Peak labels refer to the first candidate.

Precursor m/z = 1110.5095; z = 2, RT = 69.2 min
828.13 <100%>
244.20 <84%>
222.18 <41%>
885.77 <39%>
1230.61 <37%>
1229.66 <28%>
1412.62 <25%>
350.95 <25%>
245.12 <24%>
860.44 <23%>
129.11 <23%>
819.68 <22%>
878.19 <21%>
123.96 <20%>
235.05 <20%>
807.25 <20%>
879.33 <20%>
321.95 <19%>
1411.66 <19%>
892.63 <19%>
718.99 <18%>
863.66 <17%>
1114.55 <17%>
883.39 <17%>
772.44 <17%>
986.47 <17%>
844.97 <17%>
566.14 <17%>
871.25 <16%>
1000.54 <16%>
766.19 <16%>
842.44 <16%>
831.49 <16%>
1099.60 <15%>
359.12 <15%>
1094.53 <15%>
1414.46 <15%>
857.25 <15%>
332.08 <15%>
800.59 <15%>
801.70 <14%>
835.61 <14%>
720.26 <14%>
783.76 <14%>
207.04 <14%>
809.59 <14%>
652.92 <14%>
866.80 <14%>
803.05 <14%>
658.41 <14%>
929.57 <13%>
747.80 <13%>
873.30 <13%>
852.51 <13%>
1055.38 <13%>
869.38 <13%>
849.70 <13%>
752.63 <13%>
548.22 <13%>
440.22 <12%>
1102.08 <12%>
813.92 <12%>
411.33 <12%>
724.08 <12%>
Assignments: 244.20 = y2 | 359.12 = y3 | 658.41 = y5 | 772.44 = y6 | 1000.54 = y8 | 1114.55 = y10 | 1229.66 = y11 | 828.13 = y16²⁺ | 235.05 = b2 | 321.95 = b3 | 566.14 = b5 | 720.26 = b7 | 807.25 = b8 | 878.19 = b9 | 129.11 = y1-H2O | 548.22 = b5-H2O | 860.44 = b9-H2O | 207.04 = a2 | 885.77 = y17²⁺ or y7
Proposed peptide: SFSEDPGSALN[Deamidated]GGDLNWIDPK [98%]
PTMs: deamidation on N11; Molecular formula: C97H142N24O36; Calculated monoisotopic mass: 2219.0019 Da; Mass error: +1.2 ppm; Explained intensity: 40%; Cleavages seen: 13 of 20; Precursor neutral mass: 2219.004 Da

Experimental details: Digestion protease: trypsin. Tandem mass spectra were obtained on Orbitrap Fusion by means of HCD fragmentation. MS2 resolution: low (0.5 m/z tolerance).